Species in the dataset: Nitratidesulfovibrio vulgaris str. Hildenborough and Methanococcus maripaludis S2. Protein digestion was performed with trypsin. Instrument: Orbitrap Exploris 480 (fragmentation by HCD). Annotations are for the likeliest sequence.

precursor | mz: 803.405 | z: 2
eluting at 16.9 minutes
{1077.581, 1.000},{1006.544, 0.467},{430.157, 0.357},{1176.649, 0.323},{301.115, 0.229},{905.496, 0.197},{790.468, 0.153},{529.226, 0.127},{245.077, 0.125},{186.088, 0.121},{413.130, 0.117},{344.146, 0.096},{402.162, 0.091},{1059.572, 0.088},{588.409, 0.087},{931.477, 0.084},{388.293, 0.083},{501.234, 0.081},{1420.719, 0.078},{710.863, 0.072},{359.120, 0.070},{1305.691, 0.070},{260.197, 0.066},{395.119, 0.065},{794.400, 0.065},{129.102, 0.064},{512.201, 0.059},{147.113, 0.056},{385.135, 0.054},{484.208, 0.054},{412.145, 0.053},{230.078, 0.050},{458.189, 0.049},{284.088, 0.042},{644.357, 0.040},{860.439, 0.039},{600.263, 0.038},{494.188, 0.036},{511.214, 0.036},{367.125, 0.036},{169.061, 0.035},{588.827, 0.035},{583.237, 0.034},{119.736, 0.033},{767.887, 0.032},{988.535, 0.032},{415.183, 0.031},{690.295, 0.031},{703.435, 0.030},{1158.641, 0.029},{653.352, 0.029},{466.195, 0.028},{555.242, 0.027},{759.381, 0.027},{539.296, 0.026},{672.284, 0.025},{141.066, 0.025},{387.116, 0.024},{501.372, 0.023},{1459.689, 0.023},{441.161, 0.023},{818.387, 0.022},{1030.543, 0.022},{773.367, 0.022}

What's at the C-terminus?
Lysine (K)

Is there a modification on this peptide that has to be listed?
No modification to report.

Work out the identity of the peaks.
[(147.113, "y1"), (260.197, "y2"), (388.293, "y3"), (501.372, "y4"), (588.409, "y5"), (703.435, "y6"), (790.468, "y7"), (905.496, "y8"), (1006.544, "y9"), (1077.581, "y10"), (539.296, "y10++"), (1176.649, "y11"), (588.827, "y11++"), (1305.691, "y12"), (653.352, "y12++"), (1420.719, "y13"), (710.863, "y13++"), (767.887, "y14++"), (186.088, "b2"), (301.115, "b3"), (430.157, "b4"), (529.226, "b5"), (600.263, "b6"), (1459.689, "b14"), (129.102, "y1-H2O"), (988.535, "y9-H2O"), (1059.572, "y10-H2O"), (1158.641, "y11-H2O"), (169.061, "b2-NH3"), (284.088, "b3-NH3"), (412.145, "b4-H2O"), (413.130, "b4-NH3"), (511.214, "b5-H2O"), (512.201, "b5-NH3"), (583.237, "b6-NH3"), (402.162, "a4"), (501.234, "a5"), (794.400, "precursor-H2O++"), (230.078, "int. ND"), (245.077, "int. DE"), (344.146, "int. DEV"), (359.120, "int. NDE"), (415.183, "int. DEVA"), (458.189, "int. NDEV")]

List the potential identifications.
#1 ANDEVATDSDSLKLK (99%)

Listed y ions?
y1, y2, y3, y4, y5, y6, y7, y8, y9, y10, y11, y12, y13 and y14.

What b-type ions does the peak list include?
b2, b3, b4, b5, b6 and b14.